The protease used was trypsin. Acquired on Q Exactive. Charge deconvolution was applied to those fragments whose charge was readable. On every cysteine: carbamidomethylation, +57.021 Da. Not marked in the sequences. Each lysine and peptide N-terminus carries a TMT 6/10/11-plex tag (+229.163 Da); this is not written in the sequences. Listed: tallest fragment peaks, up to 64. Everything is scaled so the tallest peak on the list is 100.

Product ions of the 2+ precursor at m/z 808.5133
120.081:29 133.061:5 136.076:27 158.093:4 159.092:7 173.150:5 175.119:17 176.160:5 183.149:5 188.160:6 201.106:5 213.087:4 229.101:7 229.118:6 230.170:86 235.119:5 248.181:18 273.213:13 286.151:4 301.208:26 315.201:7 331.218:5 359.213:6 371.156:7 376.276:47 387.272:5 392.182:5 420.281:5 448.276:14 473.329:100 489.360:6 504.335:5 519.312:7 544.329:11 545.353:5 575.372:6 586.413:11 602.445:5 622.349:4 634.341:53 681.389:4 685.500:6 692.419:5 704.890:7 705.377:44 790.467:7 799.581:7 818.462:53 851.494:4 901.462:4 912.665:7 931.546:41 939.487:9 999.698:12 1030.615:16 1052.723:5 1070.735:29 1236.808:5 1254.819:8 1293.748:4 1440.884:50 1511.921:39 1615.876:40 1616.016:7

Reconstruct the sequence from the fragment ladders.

The precursor has m/z 808.5133 and charge 2+, which gives a neutral mass of 1615.012 Da.

y series | from C-terminus | start H2O + H+ (19.018):
y1 376.276: +357.258 = K(+229.16)
y2 473.329: +97.053 = P
y3 586.413: +113.084 = L/I
What remains between the final y ion and the whole peptide (MH+)? 1029.61 = unidentified residues

b series | from N-terminus | start H+ (1.007):
b1 301.208: +300.201 = A with the terminal +229.16
b2 448.276: +147.068 = F
b3 519.312: +71.036 = A
b4 634.341: +115.029 = D
b5 705.377: +71.036 = A
b6 818.462: +113.085 = L/I
b7 931.546: +113.084 = L/I
b8 1030.615: +99.069 = V
How far from the last b ion to MH+ minus water? 567.39 = unidentified residues

AFADALLVIPK is the matched peptide, and its calculated mass is 1615.011 Da. These steps cannot tell L from I.

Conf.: 0.99
Labelled peaks: 120.08 = Imm-F, 230.17 = whole tag, 273.21 = a1, 301.21 = b1, 376.28 = y1, 420.28 = a2, 448.28 = b2, 473.33 = y2, 519.31 = b3, 586.41 = y3, 634.34 = b4, 705.38 = b5, 790.47 = a6, 818.46 = b6, 931.55 = b7, 1030.62 = b8, 1616.02 = p